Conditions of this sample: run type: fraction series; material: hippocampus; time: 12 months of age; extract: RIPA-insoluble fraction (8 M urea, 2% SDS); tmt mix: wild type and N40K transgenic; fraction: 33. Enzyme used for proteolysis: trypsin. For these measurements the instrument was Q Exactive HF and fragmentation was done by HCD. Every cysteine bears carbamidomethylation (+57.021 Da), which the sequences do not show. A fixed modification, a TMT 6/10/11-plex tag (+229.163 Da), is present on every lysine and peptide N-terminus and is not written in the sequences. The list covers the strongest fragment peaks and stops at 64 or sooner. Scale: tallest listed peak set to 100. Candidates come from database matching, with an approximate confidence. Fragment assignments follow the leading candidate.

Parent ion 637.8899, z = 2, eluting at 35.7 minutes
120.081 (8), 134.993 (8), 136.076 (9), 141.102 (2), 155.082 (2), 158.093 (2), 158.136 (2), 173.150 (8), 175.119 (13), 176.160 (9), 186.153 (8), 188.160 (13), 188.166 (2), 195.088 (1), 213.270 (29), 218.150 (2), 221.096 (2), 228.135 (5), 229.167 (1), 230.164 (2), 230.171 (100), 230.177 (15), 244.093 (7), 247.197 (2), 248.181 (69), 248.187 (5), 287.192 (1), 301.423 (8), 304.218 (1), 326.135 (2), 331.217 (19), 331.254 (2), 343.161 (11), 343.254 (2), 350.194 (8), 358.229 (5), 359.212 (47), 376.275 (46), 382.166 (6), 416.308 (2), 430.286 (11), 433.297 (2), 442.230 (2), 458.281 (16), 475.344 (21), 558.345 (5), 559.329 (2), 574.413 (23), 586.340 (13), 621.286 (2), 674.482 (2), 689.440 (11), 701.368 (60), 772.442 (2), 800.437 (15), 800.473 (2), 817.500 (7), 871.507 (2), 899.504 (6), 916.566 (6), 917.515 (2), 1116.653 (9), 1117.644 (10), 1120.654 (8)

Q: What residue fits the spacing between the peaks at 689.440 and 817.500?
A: The spacing comes out at 128.060. That corresponds to glutamine (Q), residue mass 128.059.

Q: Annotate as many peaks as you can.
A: 228.135 [internal VQ], 230.171 [whole tag], 244.093 [internal QD], 331.217 [a1], 343.161 [internal VQD], 359.212 [b1], 376.275 [y1], 430.286 [a2], 442.230 [internal VQDV], 458.281 [b2], 475.344 [y2], 558.345 [a3], 574.413 [y3], 586.340 [b3], 689.440 [y4], 701.368 [b4], 772.442 [a5], 800.437 [b5], 800.473 [y5-NH3], 817.500 [y5], 871.507 [a6], 899.504 [b6], 916.566 [y6]

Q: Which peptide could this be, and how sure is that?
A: EVQDVVK (0.99)